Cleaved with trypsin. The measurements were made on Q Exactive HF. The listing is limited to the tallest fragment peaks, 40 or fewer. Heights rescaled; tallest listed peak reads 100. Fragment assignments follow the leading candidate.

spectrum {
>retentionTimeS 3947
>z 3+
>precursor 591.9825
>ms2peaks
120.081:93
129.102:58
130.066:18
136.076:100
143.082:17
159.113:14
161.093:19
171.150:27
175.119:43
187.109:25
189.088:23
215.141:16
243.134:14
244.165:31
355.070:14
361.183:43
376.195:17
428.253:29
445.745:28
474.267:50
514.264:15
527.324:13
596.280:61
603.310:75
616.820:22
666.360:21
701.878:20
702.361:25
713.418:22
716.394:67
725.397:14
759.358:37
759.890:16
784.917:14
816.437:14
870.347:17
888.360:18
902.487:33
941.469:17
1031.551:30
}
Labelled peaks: 175.119 y(1) +R | 361.183 y(3) +GE | 474.267 y(4) +L | 603.310 y(5) +E | 716.394 y(6) +L | 902.487 y(8) +SV | 189.088 b(2) +ST | 784.917 y(14)-NH3++ | 725.397 b(7)-H2O | 941.469 b(9)-H2O | 161.093 a(2)
Candidates: {"STQANKLESVLELGER": "99%"}
Calculated monoisotopic mass: 1772.9268 Da
Error: -0.7 ppm
Explained intensity: 32%
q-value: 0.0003
Stretches of unproven order: S1-T2, Q3-E8, S9-V10, G14-E15